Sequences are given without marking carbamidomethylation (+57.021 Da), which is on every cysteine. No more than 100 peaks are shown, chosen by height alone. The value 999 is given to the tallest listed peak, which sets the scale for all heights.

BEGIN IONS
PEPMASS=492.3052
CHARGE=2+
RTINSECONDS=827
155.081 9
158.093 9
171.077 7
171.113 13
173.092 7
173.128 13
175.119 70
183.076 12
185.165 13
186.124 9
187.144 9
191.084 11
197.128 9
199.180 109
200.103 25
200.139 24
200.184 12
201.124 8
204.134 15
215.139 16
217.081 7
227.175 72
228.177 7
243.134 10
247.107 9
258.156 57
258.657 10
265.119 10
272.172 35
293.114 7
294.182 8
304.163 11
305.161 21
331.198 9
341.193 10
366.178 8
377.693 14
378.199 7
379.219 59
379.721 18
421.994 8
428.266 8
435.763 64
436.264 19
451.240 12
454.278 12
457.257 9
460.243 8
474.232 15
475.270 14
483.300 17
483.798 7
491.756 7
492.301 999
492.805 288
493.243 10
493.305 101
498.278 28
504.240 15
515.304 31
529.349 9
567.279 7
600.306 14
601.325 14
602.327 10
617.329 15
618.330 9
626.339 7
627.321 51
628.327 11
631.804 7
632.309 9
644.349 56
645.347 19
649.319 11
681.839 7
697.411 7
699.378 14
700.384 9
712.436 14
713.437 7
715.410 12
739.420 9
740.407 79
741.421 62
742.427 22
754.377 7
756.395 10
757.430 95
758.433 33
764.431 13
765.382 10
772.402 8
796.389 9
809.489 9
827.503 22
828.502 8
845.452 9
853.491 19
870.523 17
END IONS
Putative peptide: LLIESRPR (secure)
Molecular formula: C43H78N14O12
Monoisotopic mass: 982.5924 Da
Precursor error: +3.5 ppm
Matched intensity: 77%
Bond coverage: 6 of 7
From protein: Small ribosomal subunit protein uS3c (rps3, Q3C1L6)
Neutral mass: 982.596 Da
Order not fixed by the main ion series: S5-R6
Assigned peaks: y1-NH3 (158.093), y1 (175.119), a2 (199.180), a2 13C (200.184), int(IE-CO) (215.139), int(ES) (217.081), b2 (227.175), b2 13C (228.177), int(IE) (243.134), y4++ (258.156), y4++ 13C (258.657), y2 (272.172), int(SRP) (341.193), y6++ (379.219), y6++ 13C (379.721), y7++ (435.763), y7++ 13C (436.264), precursor-H2O++ (483.300), precursor-H2O++ 13C (483.798), precursor++ (492.301), precursor++ 13C (492.805), precursor++ 13C2 (493.305), y4-NH3 (498.278), y4 (515.304), y5-H2O (626.339), y5-NH3 (627.321), y5-NH3 13C (628.327), y5 (644.349), y5 13C (645.347), b6 (712.436), b6 13C (713.437), y6-H2O (739.420), y6-NH3 (740.407), y6 (757.430), y6 13C (758.433), b7 (809.489), y7-NH3 (853.491), y7 (870.523)

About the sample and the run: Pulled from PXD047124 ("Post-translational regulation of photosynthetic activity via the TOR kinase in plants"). Organism: Nicotiana benthamiana. Peptides were generated by digestion with trypsin. Spectra from Q Exactive, fragmentation method HCD.